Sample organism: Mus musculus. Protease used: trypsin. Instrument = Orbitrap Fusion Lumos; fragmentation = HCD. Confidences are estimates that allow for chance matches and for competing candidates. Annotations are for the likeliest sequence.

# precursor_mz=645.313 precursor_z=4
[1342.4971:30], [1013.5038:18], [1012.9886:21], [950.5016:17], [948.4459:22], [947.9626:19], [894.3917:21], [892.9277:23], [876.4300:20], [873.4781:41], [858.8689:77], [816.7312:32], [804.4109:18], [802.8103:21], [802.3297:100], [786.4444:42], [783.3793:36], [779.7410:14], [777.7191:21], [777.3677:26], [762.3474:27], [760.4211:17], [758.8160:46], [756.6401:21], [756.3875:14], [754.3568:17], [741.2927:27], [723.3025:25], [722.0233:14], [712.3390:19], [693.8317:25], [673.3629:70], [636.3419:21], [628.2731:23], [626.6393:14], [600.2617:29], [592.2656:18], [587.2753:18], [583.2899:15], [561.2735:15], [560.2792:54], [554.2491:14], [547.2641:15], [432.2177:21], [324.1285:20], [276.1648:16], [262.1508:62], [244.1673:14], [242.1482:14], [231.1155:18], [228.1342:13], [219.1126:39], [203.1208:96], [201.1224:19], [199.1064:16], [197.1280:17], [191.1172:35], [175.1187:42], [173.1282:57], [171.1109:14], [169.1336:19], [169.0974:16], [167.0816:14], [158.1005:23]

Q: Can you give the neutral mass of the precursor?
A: Neutral mass: 2577.223 Da; formula: (m/z − 1.00728) × 4.

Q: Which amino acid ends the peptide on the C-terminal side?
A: R, that is, arginine.

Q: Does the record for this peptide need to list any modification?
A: Reportable modification: yes; carbamidomethylation on C13.

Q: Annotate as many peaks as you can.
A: 175.1187 y1 +R, 432.2177 y3 +QE, 560.2792 y4 +Q, 673.3629 y5 +I, 786.4444 y6 +I, 873.4781 y7 +S, 693.8317 y11(2+), 762.3474 y12(2+) +H, 1012.9886 y16(2+), 783.3793 y19(3+) +ADH, 231.1155 b2 +MV, 777.3677 b7-18, 203.1208 a2, 324.1285 int(ADH)

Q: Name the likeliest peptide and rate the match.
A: {"MVADHLQFLHSEC[Carbamidomethyl]HSIIQQER": "very high"}

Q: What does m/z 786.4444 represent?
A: m/z 786.4444 is labelled y6, which refers to the last 6 residues (IIQQER), charge 1+.

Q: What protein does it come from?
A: Cullin-2 (Cul2, Q9D4H8), residues 270 to 290.